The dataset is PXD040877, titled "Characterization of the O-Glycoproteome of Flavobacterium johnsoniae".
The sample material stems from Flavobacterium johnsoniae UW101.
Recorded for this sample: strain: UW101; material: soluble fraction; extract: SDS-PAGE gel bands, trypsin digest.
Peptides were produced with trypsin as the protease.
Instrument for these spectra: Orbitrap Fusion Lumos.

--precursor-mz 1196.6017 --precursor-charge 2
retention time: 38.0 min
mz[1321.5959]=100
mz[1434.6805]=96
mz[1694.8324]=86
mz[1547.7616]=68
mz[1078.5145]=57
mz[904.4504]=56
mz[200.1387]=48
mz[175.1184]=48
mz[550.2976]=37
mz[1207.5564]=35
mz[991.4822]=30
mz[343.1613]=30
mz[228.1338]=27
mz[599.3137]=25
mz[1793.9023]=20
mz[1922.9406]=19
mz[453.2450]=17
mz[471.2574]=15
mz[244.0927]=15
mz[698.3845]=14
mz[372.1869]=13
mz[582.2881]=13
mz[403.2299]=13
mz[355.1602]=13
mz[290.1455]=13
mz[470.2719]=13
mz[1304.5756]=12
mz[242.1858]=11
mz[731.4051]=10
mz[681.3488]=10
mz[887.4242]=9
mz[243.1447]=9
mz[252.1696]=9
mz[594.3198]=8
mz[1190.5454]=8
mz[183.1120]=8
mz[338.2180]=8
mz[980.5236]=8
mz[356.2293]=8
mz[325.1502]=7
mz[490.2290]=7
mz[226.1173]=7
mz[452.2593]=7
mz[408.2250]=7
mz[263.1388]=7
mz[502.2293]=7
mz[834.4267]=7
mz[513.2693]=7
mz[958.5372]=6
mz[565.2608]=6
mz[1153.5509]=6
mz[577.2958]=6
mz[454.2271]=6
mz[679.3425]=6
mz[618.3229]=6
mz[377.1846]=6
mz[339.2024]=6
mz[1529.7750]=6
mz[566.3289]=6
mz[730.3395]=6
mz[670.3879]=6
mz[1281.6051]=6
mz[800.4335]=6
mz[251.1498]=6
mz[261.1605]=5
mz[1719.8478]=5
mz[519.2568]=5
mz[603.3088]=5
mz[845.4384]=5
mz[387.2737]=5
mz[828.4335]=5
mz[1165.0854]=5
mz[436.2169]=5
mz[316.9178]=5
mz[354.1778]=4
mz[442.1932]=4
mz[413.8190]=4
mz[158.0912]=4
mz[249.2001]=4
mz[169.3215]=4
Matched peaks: 175.1184: y1; 290.1455: y2; 403.2299: y3; 550.2976: y4; 679.3425: y5; 904.4504: y7; 991.4822: y8; 1078.5145: y9; 1207.5564: y10; 1321.5959: y11; 1434.6805: y12; 1547.7616: y13; 1694.8324: y14; 1793.9023: y15; 1922.9406: y16; 228.1338: b2; 356.2293: b3; 470.2719: b4; 599.3137: b5; 698.3845: b6; 958.5372: b8; 158.0912: y1-NH3; 887.4242: y7-NH3; 1304.5756: y11-NH3; 338.2180: b3-H2O; 339.2024: b3-NH3; 452.2593: b4-H2O; 453.2450: b4-NH3; 582.2881: b5-NH3; 681.3488: b6-NH3; 200.1387: a2; 670.3879: a6; 226.1173: int. PQ; 242.1858: int. LK; 243.1447: int. KN; 244.0927: int. NE; 261.1605: int. FL; 325.1502: int. NEV-H2O; 343.1613: int. NEV; 354.1778: int. KNE-H2O; 355.1602: int. PQE; 372.1869: int. KNE; 442.1932: int. SPQE; 471.2574: int. KNEV; 490.2290: int. NEVF; 502.2293: int. PQEF; 730.3395: int. PQEFID
Assignment: NLKNEVFLLNESSPQEFIDR
ID confidence: confident, 99%
Modified residues: none
Formula: C106H166N28O35
Theoretical neutral mass: 2391.2070 Da
Share of listed intensity explained: 84%
Protein match: Redoxin domain protein (Fjoh_4145, A5FCB6)
Residues whose order the peaks leave open: N1-L2, P14-Q15